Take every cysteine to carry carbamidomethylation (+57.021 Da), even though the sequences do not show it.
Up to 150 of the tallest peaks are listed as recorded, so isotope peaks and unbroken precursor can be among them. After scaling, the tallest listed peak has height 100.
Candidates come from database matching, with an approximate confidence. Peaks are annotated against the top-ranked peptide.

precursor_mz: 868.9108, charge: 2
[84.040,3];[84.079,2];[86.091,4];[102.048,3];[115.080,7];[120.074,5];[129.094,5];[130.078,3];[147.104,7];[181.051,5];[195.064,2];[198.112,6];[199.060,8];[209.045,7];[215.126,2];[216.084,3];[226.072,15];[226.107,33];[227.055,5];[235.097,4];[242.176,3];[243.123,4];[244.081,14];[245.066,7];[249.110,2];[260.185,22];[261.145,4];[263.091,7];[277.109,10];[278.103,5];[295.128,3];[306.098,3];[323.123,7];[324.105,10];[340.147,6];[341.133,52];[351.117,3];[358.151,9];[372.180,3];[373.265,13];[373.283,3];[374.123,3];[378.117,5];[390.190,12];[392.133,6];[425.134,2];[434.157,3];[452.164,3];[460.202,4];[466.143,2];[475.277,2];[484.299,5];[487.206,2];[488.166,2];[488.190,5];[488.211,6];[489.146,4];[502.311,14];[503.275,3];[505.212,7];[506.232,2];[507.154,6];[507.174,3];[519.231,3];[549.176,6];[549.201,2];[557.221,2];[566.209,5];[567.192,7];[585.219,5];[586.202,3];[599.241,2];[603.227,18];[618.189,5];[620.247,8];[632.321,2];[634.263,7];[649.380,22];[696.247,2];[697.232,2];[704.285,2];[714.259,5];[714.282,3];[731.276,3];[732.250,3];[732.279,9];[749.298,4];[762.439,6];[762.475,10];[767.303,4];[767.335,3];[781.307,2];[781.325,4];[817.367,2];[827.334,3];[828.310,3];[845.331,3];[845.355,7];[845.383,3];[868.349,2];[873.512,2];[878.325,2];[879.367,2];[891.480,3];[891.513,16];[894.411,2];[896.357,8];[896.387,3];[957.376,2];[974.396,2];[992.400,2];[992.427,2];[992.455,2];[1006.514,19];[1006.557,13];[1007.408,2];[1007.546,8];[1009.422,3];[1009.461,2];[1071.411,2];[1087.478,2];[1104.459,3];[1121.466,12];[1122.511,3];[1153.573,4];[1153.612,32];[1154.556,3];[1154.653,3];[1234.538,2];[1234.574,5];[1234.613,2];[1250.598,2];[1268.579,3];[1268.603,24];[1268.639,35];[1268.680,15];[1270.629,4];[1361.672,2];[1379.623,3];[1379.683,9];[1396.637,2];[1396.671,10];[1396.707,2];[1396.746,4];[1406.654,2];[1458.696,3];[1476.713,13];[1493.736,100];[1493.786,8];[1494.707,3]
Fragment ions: 373.283 (y3), 649.380 (y5), 762.475 (y6), 891.513 (y7), 1006.557 (y8), 1153.612 (y9), 1268.639 (y10), 1396.707 (y11), 1493.736 (y12), 873.512 (y7-H2O), 1379.683 (y11-NH3), 1476.713 (y12-NH3), 566.209 (b5-H2O), 714.282 (b6-NH3), 828.310 (b7-H2O), 957.376 (b8-H2O), 1071.411 (b9-NH3), 488.211 (int(PQDF)), 507.174 (int(DFDE)), 732.279 (int(PQDFDE)), 84.079 (Imm-K-NH3)
ID: ENPQDFDELFEILK (confidence 0.99)
Modified residues: none
Formula: C79H117N17O27
Precursor error: -13.5 ppm
Matched intensity: 29%
Bonds covered: 9 of 13
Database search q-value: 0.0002
Neutral mass: 1735.807 Da
Stretches of unproven order: E1-N2, F10-E11, I12-K14

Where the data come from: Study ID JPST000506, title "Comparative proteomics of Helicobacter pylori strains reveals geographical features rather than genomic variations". The sample: organism: Helicobacter pylori. Cleavage enzyme: trypsin.